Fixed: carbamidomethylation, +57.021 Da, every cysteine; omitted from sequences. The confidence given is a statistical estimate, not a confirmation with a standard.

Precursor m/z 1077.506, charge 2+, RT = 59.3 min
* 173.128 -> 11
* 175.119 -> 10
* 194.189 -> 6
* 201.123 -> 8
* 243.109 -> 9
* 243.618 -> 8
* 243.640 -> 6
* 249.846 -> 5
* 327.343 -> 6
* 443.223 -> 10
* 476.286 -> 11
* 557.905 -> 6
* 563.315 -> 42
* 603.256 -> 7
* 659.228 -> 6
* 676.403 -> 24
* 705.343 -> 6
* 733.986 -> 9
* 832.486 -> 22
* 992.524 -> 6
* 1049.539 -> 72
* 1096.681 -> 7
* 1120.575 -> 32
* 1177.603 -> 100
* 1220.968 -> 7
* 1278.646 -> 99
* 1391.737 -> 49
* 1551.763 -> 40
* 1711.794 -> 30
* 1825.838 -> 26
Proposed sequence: SLQNCCLTGAGCGVLSSTLR [0.99]
Modifications: only the fixed ones
Chemical formula: C85H148N28O31S3
Calculated mass: 2153.0027 Da
Protein: Ribonuclease inhibitor (RNH1, P13489)
Location: 91-110
Protein's organism: Homo sapiens
Labelled peaks:
173.128	a2
175.119	y1
201.123	b2
243.109	internal QN
443.223	b4
476.286	y4
563.315	y5
603.256	b5
676.403	y6
832.486	y8
992.524	y9
1049.539	y10
1120.575	y11
1177.603	y12
1278.646	y13
1391.737	y14
1551.763	y15
1711.794	y16
1825.838	y17

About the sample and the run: Source organism: Homo sapiens. Sample details: strain: HCA2-hTert; material: primary fibroblasts; genotype: ATG7 knockout; treatment: heavy SILAC labeling (13C6 Arg, 13C6 Lys); time: 6 days of labeling; medium: SILAC MEM with 15% dialyzed FBS; setting: confluent quiescent culture. The peptide ions were fragmented by HCD.